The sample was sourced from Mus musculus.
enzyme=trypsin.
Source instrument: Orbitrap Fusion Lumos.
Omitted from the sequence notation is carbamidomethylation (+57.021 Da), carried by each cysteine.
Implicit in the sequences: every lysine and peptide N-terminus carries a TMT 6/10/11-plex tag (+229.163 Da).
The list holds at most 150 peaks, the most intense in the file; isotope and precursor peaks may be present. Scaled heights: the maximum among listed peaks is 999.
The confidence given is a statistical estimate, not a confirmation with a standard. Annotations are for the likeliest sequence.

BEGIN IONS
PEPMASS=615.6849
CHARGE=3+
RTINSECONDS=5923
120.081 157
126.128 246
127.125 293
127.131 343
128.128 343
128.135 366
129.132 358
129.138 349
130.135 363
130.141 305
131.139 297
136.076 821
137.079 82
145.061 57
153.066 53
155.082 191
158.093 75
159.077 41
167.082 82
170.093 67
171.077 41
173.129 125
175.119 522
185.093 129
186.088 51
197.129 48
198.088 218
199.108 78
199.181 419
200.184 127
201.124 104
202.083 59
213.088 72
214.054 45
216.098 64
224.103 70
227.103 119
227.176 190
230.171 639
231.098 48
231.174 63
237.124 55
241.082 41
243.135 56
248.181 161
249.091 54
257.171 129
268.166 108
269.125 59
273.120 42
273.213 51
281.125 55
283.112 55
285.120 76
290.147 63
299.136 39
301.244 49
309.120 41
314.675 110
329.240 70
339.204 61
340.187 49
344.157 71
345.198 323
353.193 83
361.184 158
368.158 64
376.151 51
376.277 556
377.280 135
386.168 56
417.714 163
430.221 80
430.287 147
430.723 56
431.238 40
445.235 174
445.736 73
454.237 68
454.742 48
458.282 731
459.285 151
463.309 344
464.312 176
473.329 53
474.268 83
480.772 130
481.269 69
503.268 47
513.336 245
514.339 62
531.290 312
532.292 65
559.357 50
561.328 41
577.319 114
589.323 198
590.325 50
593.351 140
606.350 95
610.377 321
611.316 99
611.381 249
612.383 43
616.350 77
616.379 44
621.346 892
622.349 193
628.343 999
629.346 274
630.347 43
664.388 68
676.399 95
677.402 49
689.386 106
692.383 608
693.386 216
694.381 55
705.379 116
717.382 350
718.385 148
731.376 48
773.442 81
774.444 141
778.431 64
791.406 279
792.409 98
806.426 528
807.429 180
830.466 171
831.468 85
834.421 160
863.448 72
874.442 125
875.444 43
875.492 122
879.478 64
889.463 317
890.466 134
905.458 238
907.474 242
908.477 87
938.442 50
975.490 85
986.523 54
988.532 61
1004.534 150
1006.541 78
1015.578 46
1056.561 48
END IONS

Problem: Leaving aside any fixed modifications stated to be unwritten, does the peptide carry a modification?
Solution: None.

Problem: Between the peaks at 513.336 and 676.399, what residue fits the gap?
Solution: The gap equals 163.063 and corresponds to tyrosine (Y), which has a residue mass of 163.063.

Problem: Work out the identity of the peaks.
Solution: 126.128 [reporter ion] | 127.125 [reporter ion] | 127.131 [reporter ion] | 128.128 [reporter ion] | 128.135 [reporter ion] | 129.132 [reporter ion] | 129.138 [reporter ion] | 130.135 [reporter ion] | 130.141 [reporter ion] | 131.139 [reporter ion] | 136.076 [imm(Y)] | 137.079 [imm(Y) iso1] | 230.171 [tag ion] | 231.174 [tag ion iso1] | 257.171 [y2^2] | 301.244 [a1] | 329.240 [b1] | 339.204 [internal QLP] | 340.187 [internal LPE] | 376.277 [y1] | 377.280 [y1 iso1] | 430.287 [a2] | 458.282 [b2] | 459.285 [b2 iso1] | 513.336 [y2] | 514.339 [y2 iso1] | 561.328 [a3] | 589.323 [b3] | 590.325 [b3 iso1] | 676.399 [y3] | 677.402 [y3 iso1] | 689.386 [a4] | 694.381 [y9^2] | 717.382 [b4] | 718.385 [b4 iso1] | 830.466 [b5] | 831.468 [b5 iso1] | 1015.578 [y6] | 1056.561 [b7]

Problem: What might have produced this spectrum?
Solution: VEMQLPELYHK
How sure: 99%
Probably co-isolated: DLYANTVLSGGTTM[Oxidation]YPGIADR/4 at m/z 615.81, with 175.119 [y1] | 290.147 [y2] | 361.184 [y3] | 474.268 [y4] | 531.290 [y5] | 621.346 [b3] | 628.343 [y6] | 692.383 [b4] | 791.406 [y7] | 806.426 [b5] | 907.474 [b6] | 938.442 [y8] | 1006.541 [b7]